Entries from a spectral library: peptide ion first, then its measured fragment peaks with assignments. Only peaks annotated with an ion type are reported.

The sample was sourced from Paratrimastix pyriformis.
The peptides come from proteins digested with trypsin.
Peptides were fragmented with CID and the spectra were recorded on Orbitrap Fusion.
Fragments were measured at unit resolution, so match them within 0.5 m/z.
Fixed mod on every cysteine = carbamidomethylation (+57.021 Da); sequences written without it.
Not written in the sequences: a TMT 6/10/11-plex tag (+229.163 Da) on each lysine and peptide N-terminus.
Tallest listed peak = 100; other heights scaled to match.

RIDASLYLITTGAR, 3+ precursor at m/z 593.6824
(175.10, 2) <y1>
(303.24, 7) <y3>
(307.77, 62) <b3 2+>
(386.71, 14) <b5 2+>
(404.23, 17) <y4>
(443.34, 27) <b6 2+>
(487.23, 2) <y5-H2O>
(505.29, 61) <y5>
(506.31, 6) <y5 isotope>
(524.90, 91) <b7 2+>
(581.43, 100) <b8 2+>
(587.72, 20) <precursor-H2O 3+>
(614.33, 3) <b3>
(618.35, 68) <y6>
(619.48, 7) <y6 isotope>
(637.94, 40) <b9 2+>
(679.50, 10) <b10-H2O 2+>
(688.41, 14) <b10 2+ or y13-H2O 2+>
(731.44, 40) <y7>
(732.58, 5) <y7 isotope>
(738.92, 3) <b11 2+>
(772.54, 4) <b5>
(803.10, 8) <b13 2+>
(885.43, 13) <b6>
(886.46, 4) <b6 isotope>
(894.48, 19) <y8>
(1007.62, 3) <y9>
(1048.58, 12) <b7>
(1049.47, 3) <b7 isotope>
(1094.54, 3) <y10>
(1161.71, 8) <b8>
(1162.86, 2) <b8 isotope>
(1165.70, 20) <y11>
(1166.64, 6) <y11 isotope>
Reliability: 99%

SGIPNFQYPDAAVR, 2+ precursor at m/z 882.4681
(289.17, 2) <a1>
(317.27, 6) <b1>
(346.19, 3) <a2>
(374.21, 20) <b2>
(416.30, 30) <y4>
(459.27, 24) <a3>
(487.29, 37) <b3>
(628.35, 11) <y6>
(698.26, 5) <b5>
(791.26, 8) <y7>
(845.42, 5) <b6>
(873.61, 22) <precursor-H2O 2+>
(919.42, 4) <y8>
(973.40, 10) <b7>
(974.23, 2) <b7 isotope>
(1066.50, 5) <y9>
(1108.67, 3) <a8>
(1136.64, 19) <b8>
(1137.57, 1) <b8 isotope>
(1180.61, 4) <y10>
(1260.63, 3) <y11-NH3>
(1277.75, 100) <y11>
(1278.71, 12) <y11 isotope>
(1348.70, 36) <b10>
(1419.76, 2) <b11>
(1447.80, 5) <y13>
(1490.89, 3) <b12>
(1589.88, 5) <b13>
Reliability: 99%

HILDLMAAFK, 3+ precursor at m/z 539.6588
(333.38, 2) <y4 2+>
(354.75, 6) <b4 2+>
(376.28, 29) <y1>
(377.24, 5) <y1 isotope>
(399.06, 2) <y5 2+>
(411.46, 28) <b5 2+>
(476.98, 42) <b6 2+>
(512.46, 100) <b7 2+>
(523.35, 49) <y2>
(524.47, 11) <y2 isotope>
(548.09, 35) <b8 2+>
(593.37, 2) <b3>
(594.28, 22) <y3>
(595.32, 7) <y3 isotope>
(621.61, 31) <b9 2+>
(665.40, 12) <y4>
(666.42, 4) <y4 isotope>
(708.37, 4) <b4>
(709.46, 1) <b4 isotope>
(796.46, 1) <y5>
(821.55, 6) <b5>
(822.55, 2) <b5 isotope>
(952.52, 2) <b6>
(953.57, 1) <b6 isotope>
Reliability: 99%

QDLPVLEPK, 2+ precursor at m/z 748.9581
(376.20, 5) <y1>
(473.24, 100) <y2 or b2>
(558.40, 4) <a3>
(586.28, 33) <b3>
(587.15, 2) <b3 isotope>
(602.32, 6) <y3>
(683.44, 3) <b4>
(715.40, 7) <y4>
(739.96, 18) <precursor-H2O 2+>
(782.35, 8) <b5>
(814.51, 2) <y5>
(895.67, 13) <b6>
(911.66, 43) <y6>
(1024.52, 56) <y7 or b7>
Reliability: 99%

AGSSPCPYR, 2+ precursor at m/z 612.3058
(175.24, 3) <y1>
(273.24, 10) <a1>
(301.31, 16) <b1>
(358.22, 7) <b2>
(427.28, 2) <b3-H2O>
(435.22, 18) <y3>
(436.10, 1) <y3 isotope>
(445.26, 15) <b3>
(504.26, 8) <a4>
(514.27, 8) <b4-H2O>
(532.27, 41) <b4>
(533.23, 2) <b4 isotope>
(603.38, 43) <precursor-H2O 2+>
(675.26, 8) <y5-NH3>
(692.25, 27) <y5>
(693.23, 2) <y5 isotope>
(761.35, 25) <y6-H2O or a6>
(771.27, 7) <b6-H2O>
(772.39, 2) <b6-H2O isotope>
(779.29, 11) <y6>
(780.22, 1) <y6 isotope>
(789.42, 100) <b6>
(866.47, 10) <y7>
(923.58, 46) <y8>
(1049.63, 32) <b8>
Reliability: 99%

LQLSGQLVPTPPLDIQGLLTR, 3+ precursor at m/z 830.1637
(428.86, 3) <b6 2+>
(471.33, 3) <b2>
(485.47, 25) <b7 2+ or y4-NH3>
(535.00, 47) <b8 2+>
(612.05, 34) <y11 2+>
(702.20, 24) <y13-H2O 2+>
(711.25, 100) <y13 2+>
(856.58, 12) <b6>
(857.70, 4) <b6 isotope>
(969.54, 9) <b7>
(970.64, 6) <b7 isotope>
(1068.69, 44) <b8>
(1069.87, 35) <b8 isotope>
(1125.71, 2) <y10>
(1222.79, 4) <y11>
(1223.80, 3) <y11 isotope>
(1266.87, 4) <b10>
(1267.79, 3) <b10 isotope>
(1402.84, 2) <y13-H2O>
(1420.91, 22) <y13>
Reliability: 99%